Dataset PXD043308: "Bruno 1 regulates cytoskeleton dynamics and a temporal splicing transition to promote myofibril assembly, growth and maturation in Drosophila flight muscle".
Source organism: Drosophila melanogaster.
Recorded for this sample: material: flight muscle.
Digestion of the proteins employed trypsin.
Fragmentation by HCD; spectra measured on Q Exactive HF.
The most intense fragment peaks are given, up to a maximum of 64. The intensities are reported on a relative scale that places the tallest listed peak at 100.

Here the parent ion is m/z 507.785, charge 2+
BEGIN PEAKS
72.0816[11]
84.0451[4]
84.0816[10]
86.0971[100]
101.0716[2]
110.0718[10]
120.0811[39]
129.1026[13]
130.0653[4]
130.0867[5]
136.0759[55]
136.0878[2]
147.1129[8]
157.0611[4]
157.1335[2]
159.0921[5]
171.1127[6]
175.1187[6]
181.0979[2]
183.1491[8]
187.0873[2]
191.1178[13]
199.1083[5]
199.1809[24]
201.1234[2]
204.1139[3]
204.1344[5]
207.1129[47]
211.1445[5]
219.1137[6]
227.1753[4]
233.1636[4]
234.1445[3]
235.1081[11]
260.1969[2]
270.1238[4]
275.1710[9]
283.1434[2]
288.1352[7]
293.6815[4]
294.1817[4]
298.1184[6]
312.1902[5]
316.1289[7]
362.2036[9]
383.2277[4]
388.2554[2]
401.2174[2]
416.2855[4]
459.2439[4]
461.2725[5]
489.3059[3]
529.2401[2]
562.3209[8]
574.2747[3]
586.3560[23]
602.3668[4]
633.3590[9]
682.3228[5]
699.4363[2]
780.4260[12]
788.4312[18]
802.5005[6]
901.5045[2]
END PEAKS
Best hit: EWIPTIAGK, 99%
Molecular formula: C48H75N11O13
Calculated mass: 1013.5546 Da
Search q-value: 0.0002
Protein: ALG-2 interacting protein X (ALiX, Q9VB05)
Protein's organism: Drosophila melanogaster
Observed mass: 1013.555 Da
Order taken from the database: E1-W2
Peak assignments: {"147.1129": "y1", "204.1344": "y2", "275.1710": "y3", "388.2554": "y4", "489.3059": "y5", "586.3560": "y6", "293.6815": "y6++", "699.4363": "y7", "316.1289": "b2", "129.1026": "y1-H2O", "130.0867": "y1-NH3", "298.1184": "b2-H2O", "288.1352": "a2", "401.2174": "a3", "294.1817": "int IPT-H2O", "312.1902": "int IPT", "383.2277": "int PTIA", "84.0451": "E-H2O immonium", "84.0816": "K-NH3 immonium", "86.0971": "L/I immonium", "159.0921": "W immonium"}